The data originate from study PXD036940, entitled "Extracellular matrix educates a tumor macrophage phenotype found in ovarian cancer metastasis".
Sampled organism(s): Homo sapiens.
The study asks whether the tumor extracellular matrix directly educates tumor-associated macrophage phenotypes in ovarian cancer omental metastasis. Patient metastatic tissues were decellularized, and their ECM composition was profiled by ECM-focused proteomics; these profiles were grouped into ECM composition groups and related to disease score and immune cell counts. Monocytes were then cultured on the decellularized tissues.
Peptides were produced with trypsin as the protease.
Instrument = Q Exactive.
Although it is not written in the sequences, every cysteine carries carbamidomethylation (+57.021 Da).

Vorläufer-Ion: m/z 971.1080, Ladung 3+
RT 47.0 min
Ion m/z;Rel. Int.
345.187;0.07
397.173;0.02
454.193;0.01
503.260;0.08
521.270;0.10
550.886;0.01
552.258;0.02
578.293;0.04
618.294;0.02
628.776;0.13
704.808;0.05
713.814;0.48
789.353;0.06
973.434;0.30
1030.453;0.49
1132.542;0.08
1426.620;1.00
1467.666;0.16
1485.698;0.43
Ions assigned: 345.187 is y3 | 503.260 is y5 | 618.294 is y6 | 789.353 is y8 | 973.434 is y10 | 1030.453 is y11 | 628.776 is y13++ | 1426.620 is y15 | 713.814 is y15++ | 521.270 is b6 | 578.293 is b7 | 1485.698 is b17 | 704.808 is y15-H2O++ | 1467.666 is b17-H2O | 397.173 is int EP[+15.9949]GP | 454.193 is int P[+15.9949]GPEG
First choice: GPP[+15.9949]GPVGP[+15.9949]PGSNGPVGEP[+15.9949]GPEGP[+15.9949]AGNDGTP[+15.9949]GR
Assignment confidence: speculative, 20%
Other possibilities: GPPGP[+15.9949]VGPP[+15.9949]GSNGPVGEP[+15.9949]GPEGP[+15.9949]AGNDGTP[+15.9949]GR (speculative, 20%)
These differ only in where the modification sits.